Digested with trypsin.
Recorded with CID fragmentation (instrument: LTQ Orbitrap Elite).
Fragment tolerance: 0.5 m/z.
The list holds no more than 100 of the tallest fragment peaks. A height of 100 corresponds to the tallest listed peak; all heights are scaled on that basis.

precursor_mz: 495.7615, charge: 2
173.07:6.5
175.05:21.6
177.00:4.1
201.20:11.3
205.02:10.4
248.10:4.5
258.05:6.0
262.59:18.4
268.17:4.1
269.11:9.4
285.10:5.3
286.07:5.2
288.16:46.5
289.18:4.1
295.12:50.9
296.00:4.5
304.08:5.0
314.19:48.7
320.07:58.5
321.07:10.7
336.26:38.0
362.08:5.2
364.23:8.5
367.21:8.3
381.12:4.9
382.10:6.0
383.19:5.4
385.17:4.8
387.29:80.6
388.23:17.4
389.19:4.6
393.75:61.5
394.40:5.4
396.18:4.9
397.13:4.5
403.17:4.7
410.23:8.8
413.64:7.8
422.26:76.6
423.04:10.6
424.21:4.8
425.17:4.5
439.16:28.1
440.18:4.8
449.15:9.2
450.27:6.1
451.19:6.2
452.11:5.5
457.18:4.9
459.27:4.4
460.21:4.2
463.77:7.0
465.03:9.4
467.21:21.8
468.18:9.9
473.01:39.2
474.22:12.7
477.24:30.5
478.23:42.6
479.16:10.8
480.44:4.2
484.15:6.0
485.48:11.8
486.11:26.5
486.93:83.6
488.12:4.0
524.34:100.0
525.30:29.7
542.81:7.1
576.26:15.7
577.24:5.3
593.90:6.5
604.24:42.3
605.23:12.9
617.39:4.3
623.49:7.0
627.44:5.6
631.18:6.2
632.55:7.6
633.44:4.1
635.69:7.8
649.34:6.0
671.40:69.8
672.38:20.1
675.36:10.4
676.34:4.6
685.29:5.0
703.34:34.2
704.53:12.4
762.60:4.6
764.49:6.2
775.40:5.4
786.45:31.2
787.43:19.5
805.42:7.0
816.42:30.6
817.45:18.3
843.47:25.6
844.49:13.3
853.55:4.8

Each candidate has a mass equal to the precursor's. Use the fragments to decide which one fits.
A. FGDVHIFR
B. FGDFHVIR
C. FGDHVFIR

Answer: B (FGDFHVIR). The counts of b and y ions that match are 10 for A, 17 for B and 14 for C.

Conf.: 0.99
Ion assignments:
y4+ 524.34
precursor-H2O++ 486.93
y3+ 387.29
y7++ 422.26
y5+ 671.40
y6++ 393.75
b3+ 320.07
y2+ 288.16
b5+ 604.24
y5++ 336.26
b6+ 703.34
y6+ 786.45
b7+ 816.42
y4+ M+1 525.30
a4+ 439.16
y7+ 843.47
b4+ 467.21
y1+ 175.05
y5+ M+1 672.38
y6+ M+1 787.43
y4++ 262.59
b7+ M+1 817.45
y3+ M+1 388.23
a5+ 576.26
y7+ M+1 844.49
b5+ M+1 605.23
b6+ M+1 704.53
b2+ 205.02
a6+ 675.36
b4-H2O+ 449.15
b6-H2O+ 685.29